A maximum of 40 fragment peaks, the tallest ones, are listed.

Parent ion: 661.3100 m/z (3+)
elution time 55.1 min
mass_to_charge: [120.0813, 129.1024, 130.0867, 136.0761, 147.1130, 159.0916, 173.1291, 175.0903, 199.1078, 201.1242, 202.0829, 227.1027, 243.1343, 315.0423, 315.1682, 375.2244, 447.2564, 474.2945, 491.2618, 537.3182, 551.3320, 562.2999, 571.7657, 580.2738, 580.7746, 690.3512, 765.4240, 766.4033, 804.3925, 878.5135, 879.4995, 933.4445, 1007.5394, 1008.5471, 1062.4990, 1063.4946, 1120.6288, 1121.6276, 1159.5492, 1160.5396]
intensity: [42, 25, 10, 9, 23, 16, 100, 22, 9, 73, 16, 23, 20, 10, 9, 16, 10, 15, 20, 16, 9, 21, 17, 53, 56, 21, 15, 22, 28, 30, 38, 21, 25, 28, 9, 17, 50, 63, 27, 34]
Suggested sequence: MASNIFGTPEENQASWAK via the M+1 peak
Posterior probability: 90%
Chemical formula: C86H129N23O29S
Explained intensity: 41%
Organism: Homo sapiens
Measured neutral mass: 1980.908 Da (M+1 peak)
Stretches of unproven order: M1-T8, P9-E10, E11-Q13, S15-A17
Labelled peaks:
147.1130: y1
491.2618: y4
562.2999: y5
933.4445: y8
1159.5492: y10
580.2738: y10++
129.1024: y1-H2O
130.0867: y1-NH3
201.1242: y2-NH3
571.7657: y10-NH3++
175.0903: a2
315.1682: SNI internal
120.0813: Imm-F
159.0916: Imm-W
580.7746: y10++ isotope

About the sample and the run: The biological material was derived from Homo sapiens. The protease here was trypsin. The experiment used HCD for fragmentation.